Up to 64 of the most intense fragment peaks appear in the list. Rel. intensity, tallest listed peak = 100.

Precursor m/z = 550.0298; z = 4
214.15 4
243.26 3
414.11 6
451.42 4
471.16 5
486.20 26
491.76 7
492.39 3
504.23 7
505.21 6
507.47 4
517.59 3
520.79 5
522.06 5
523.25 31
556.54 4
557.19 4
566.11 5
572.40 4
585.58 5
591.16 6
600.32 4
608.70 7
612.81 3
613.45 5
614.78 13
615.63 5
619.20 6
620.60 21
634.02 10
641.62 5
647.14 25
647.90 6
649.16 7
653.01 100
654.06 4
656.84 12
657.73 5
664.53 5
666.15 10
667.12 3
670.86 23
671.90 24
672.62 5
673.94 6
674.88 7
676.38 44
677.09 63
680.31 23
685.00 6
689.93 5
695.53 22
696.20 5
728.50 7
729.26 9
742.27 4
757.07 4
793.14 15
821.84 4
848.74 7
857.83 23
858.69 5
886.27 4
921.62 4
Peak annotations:
- 600.32: y5
- 729.26: y6
- 620.60: y10 2+
- 685.00: y11 2+
- 728.50: y12 2+
- 486.20: y12 3+
- 793.14: y13 2+
- 857.83: y14 2+
- 921.62: y15 2+
- 614.78: y15 3+
- 653.01: y16 3+
- 613.45: b5
- 742.27: b6
- 214.15: a2
Top candidate: [+57.0215]-LANKEESEKERPEEQAPR [low]; else LANKE[+57.0215]ESEKERPEEQAPR [very low]
Same sequence; the site is what is uncertain.
Observed mass: 2196.090 Da

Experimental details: The sample material stems from Mus musculus. Conditions of this sample: material: heart ventricle lysate. Protease for the digest: trypsin. Acquired on LTQ Orbitrap Discovery with CID. Fragments were measured at unit resolution, so match them within 0.5 m/z.